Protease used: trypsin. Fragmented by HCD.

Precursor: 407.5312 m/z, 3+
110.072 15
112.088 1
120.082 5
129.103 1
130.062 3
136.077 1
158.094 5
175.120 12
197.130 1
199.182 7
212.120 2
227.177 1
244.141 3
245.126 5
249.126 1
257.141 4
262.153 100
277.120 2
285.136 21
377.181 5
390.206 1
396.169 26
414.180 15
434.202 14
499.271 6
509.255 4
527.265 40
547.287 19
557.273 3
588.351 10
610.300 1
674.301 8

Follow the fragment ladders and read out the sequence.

For the precursor at m/z 407.5312 in charge state 3+, the neutral mass is 1219.572 Da.

y series, reading in from the C-terminus, initial value water plus a proton (19.018):
y1 175.120: +156.102 = R
y2 262.153: +87.033 = S
y3 377.181: +115.028 = D
y4 434.202: +57.021 = G
y5 547.287: +113.085 = L/I
Intact peptide (MH+) less the final y ion: 673.29 = an unread stretch

Stepping through the b ions from the N-terminus, beginning from a proton (1.007):
b2 285.136: +284.129 = maybe F + H; order not shown
b3 414.180: +129.044 = E
b4 527.265: +113.085 = L/I
b5 674.301: +147.036 = M(+15.99)

That gives [284.129 Da]ELM[Oxidation]LGDSR; these steps do not settle the rest. Each L may be isoleucine.

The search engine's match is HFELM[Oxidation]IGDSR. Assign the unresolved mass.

Gap 284.129 -> HF (284.127)
Whole peptide: calculated 1219.566 Da, measured 1219.572.

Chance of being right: 99%
Fragment annotation:
y2: 262.153
b4: 527.265
b3-H2O: 396.169
b2: 285.136
y5: 547.287
b3: 414.180
imm H: 110.072
y4: 434.202
y1: 175.120
b5: 674.301
a4: 499.271
y1-NH3: 158.094
y2-NH3: 245.126
imm F: 120.082
y3: 377.181
a2: 257.141
b4-H2O: 509.255
y2-H2O: 244.141
int. FE: 277.120
b5-CH4SO: 610.300
imm R-NH3: 112.088
int. FEL: 390.206
int. FE-CO: 249.126